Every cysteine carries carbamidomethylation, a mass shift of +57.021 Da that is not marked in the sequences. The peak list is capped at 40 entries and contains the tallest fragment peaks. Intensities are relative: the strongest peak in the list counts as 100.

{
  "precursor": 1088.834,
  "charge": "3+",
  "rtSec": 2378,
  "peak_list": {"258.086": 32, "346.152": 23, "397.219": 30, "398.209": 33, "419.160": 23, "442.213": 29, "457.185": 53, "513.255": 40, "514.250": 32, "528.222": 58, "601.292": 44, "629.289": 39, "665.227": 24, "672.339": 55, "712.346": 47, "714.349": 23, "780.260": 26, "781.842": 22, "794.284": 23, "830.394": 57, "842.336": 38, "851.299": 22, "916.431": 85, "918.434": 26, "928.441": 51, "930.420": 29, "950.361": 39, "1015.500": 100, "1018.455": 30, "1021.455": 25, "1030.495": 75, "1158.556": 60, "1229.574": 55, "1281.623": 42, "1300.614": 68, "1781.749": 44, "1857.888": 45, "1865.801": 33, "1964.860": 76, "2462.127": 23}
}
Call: AIPCAQAGFVGGGCTMTDAVAAQTEQAGFYSK (90%)
Modified residues: only the fixed ones
Backbone bonds with an ion: 12 of 31
From protein: Uncharacterized protein (CCNA_00398, A0A0H3C6R0)
Organism: Caulobacter vibrioides
Observed mass: 3263.480 Da
Peak identities: internal-MTDA at 419.160 | b4 at 442.213 | internal-PCAQ at 457.185 | b5 at 513.255 | internal-PCAQA at 528.222 | y5 at 601.292 | y6 at 672.339 | b7 at 712.346 | b9 at 916.431 | b10 at 1015.500 | y9 at 1030.495 | y10 at 1158.556 | y11 at 1229.574 | y12 at 1300.614 | b19 at 1865.801 | b20 at 1964.860

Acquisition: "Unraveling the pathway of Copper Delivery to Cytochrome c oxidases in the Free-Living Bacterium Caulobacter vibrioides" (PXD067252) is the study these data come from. The sample was prepared from Caulobacter vibrioides NA1000. Peptides were generated by digestion with trypsin. Spectra from timsTOF Pro.